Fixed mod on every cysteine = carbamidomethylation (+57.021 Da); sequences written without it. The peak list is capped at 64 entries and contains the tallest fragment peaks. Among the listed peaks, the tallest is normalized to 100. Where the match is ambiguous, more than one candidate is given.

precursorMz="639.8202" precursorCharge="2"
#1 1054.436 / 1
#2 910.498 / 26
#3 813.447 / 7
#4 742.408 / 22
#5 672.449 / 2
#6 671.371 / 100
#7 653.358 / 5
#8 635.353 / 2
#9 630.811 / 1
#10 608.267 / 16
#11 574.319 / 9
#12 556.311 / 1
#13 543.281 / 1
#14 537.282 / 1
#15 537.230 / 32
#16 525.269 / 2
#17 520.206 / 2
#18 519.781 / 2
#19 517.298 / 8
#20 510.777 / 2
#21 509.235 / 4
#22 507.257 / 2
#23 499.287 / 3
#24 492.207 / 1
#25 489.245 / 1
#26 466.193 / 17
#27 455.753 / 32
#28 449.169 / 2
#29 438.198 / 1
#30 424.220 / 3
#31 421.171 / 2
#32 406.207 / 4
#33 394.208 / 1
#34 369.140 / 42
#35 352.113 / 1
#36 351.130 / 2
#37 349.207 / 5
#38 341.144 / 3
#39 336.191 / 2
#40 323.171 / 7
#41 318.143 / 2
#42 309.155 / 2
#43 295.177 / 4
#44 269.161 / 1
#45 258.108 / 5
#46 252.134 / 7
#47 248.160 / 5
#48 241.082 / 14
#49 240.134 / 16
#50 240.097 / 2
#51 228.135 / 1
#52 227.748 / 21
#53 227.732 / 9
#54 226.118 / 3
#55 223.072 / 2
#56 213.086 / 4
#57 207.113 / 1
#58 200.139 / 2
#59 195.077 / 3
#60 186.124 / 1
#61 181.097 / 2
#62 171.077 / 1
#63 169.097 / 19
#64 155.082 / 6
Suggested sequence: [-17.0265]-QEQPAAPGPATTK (prob. 99%)
Precursor mass error: +0.5 ppm | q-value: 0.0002 | Residues whose order the peaks leave open: Q1-E2, P9-A10, T12-K13
What each peak is:
y2	248.160
y3	349.207
y5	517.298
y6	574.319
y7	671.371
y7++	336.191
y8	742.408
y9	813.447
y10	910.498
y10++	455.753
y11++	519.781
b2	241.082
b3	369.140
b4	466.193
b5	537.230
b6	608.267
y5-H2O	499.287
y6-H2O	556.311
y7-H2O	653.358
y11-H2O++	510.777
b2-H2O	223.072
b3-H2O	351.130
b3-NH3	352.113
b4-NH3	449.169
b5-NH3	520.206
a2	213.086
a3	341.144
a4	438.198
a5	509.235
parent-H2O++	630.811
int PG	155.082
int PA	169.097
int QP	226.118
int EQ-H2O	240.097
int PAA	240.134
int PGP	252.134
int EQ	258.108
int APGP	323.171
int PAAPG	394.208
int PGPAT	424.220
int PGPATT	525.269

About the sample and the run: The protein sample was treated with trypsin for digestion. Precursor fragmentation: HCD.